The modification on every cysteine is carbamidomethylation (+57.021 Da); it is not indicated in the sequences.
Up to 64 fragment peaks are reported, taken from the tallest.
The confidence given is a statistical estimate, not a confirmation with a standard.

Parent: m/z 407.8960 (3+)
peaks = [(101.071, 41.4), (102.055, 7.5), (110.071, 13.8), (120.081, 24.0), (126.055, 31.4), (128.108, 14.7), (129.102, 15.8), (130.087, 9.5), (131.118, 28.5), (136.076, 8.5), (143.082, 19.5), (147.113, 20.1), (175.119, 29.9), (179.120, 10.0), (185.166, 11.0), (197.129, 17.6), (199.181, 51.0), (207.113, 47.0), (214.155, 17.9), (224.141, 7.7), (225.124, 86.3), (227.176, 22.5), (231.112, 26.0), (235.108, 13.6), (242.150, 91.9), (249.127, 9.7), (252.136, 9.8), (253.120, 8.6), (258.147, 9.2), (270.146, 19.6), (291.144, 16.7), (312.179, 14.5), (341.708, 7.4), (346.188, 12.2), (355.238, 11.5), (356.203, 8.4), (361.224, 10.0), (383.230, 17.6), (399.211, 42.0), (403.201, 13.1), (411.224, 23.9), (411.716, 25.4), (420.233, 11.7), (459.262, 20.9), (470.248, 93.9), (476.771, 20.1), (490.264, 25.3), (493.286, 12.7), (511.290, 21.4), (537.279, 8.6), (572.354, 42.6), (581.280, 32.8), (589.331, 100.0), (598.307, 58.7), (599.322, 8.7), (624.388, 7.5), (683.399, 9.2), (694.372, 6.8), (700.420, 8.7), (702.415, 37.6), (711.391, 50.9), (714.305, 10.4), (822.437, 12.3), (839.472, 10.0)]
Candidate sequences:
- (+42.01)-QVLQLQASHR: 99%
Molecular formula: C52H88N18O16
Precursor mass error: +2.9 ppm
Protein match: Ribosome-binding protein 1 (RRBP1, Q9P2E9)
Protein's organism: Homo sapiens
Marked peaks: imm Q = 101.071, imm H = 110.071, a1+ = 143.082, y1+ = 175.119, a2+ = 242.150, b2-H2O+ = 252.136, b2-NH3+ = 253.120, b2+ = 270.146, y5-NH3++ = 291.144, y2+ = 312.179, a3+ = 355.238, y6++ = 356.203, b3+ = 383.230, y3+ = 399.211, y7-H2O++ = 411.224, y7-NH3++ = 411.716, y7++ = 420.233, y4+ = 470.248, y8++ = 476.771, b4+ = 511.290, y5-NH3+ = 581.280, y5+ = 598.307, y6+ = 711.391

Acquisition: Taxon: Homo sapiens. The digesting enzyme was trypsin. Fragmentation used: HCD.